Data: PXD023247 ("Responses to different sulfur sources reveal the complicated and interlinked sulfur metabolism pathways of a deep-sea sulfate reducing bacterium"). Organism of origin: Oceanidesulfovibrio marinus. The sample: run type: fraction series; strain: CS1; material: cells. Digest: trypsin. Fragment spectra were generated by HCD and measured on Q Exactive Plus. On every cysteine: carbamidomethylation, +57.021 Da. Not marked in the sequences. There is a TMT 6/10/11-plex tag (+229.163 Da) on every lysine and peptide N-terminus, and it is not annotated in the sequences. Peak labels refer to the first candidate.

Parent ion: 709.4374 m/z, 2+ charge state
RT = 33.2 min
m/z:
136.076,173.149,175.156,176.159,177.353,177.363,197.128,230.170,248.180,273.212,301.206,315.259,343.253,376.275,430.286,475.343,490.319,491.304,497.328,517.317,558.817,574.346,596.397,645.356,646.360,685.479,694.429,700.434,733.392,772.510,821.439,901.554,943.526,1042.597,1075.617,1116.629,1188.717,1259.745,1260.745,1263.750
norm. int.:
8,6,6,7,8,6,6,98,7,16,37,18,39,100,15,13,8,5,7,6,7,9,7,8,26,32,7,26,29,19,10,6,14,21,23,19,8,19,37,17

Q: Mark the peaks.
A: y1 376.275, y2 475.343, y4 685.479, y5 772.510, y6 901.554, y8 1075.617, b1 343.253, b2 430.286, b3 517.317, b4 646.360, b5 733.392, b7 943.526, b8 1042.597, a1 315.259, precursor-H2O++ 700.434, whole tag 230.170

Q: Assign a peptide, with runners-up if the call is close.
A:
  LSSESPLVK - 0.99
Another precursor seems to contribute: APVVGCLDK [z=2] - y2 491.304, b3 497.328, b4 596.397, y5 821.439, y8 1116.629